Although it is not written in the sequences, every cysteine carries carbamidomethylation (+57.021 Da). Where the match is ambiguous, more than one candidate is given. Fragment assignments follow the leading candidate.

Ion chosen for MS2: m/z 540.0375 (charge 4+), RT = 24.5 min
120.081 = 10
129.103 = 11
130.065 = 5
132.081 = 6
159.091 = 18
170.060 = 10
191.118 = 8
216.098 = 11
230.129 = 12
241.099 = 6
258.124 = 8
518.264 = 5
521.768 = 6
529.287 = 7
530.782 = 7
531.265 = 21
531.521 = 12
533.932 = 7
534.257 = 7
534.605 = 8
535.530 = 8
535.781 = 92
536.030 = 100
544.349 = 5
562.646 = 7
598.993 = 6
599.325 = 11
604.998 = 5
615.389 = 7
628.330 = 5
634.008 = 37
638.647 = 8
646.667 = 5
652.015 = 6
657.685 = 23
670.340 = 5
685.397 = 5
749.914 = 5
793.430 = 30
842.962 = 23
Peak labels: 544.35 [y5]; 615.39 [y6]; 685.40 [y12(2+)]; 749.91 [y13(2+)]; 793.43 [y14(2+)]; 529.29 [y14(3+)]; 842.96 [y15(2+)]; 605.00 [y16(3+)]; 634.01 [y17(3+)]; 657.69 [y18(3+)]; 258.12 [b2]; 652.02 [b17(3+)]; 129.10 [y1-H2O]; 230.13 [a2]; 535.53 [precursor-H2O(4+)]; 535.78 [precursor-NH3(4+)]; 216.10 [internal-SQ]; 159.09 [imm. W]; 536.03 [precursor-NH3(4+) iso1]
What it could be:
1. WASQVSENRPVCKAVIQGK - 99%
PTMs: only the fixed ones
Molecular formula: C93H153N29O28S
Precursor error: +2.2 ppm
Intensity explained: 72%
Bonds covered: 10 of 18
Measured neutral mass: 2156.121 Da

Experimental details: Sample details: run type: standard. Precursors were fragmented using HCD. These are synthetic peptides, not a digest.